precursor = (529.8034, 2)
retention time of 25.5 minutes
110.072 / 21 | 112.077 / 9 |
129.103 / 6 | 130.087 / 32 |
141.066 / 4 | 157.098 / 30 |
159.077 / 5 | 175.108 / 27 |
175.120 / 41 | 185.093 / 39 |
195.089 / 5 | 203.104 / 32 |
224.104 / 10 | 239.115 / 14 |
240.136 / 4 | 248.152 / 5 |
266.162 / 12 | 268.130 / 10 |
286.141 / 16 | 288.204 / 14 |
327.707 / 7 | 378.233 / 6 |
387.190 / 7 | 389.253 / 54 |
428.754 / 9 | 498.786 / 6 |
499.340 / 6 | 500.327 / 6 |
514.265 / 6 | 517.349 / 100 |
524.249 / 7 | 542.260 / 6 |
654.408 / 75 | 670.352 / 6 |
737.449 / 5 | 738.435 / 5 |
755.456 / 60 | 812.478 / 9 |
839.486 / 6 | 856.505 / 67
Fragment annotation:
Imm-H: 110.072
a2+: 175.108
y1+: 175.120
b2-H2O+: 185.093
b2+: 203.104
internal-TH: 239.115
internal-HK: 266.162
b3-H2O+: 286.141
y2+: 288.204
y5++: 327.707
y6++: 378.233
b4-H2O+: 387.190
y3+: 389.253
y7++: 428.754
y4-H2O+: 499.340
y4-NH3+: 500.327
a5+: 514.265
y4+: 517.349
b5-H2O+: 524.249
b5+: 542.260
y5+: 654.408
b6+: 670.352
y6-H2O+: 737.449
y6-NH3+: 738.435
y6+: 755.456
y7+: 856.505
Peptide candidates:
1. TTTTHKTLR (very strong, 99%)
Formula: C44H79N15O15
Share of listed intensity explained: 82%

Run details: Sample source (organism): Homo sapiens. Ions fragmented via HCD.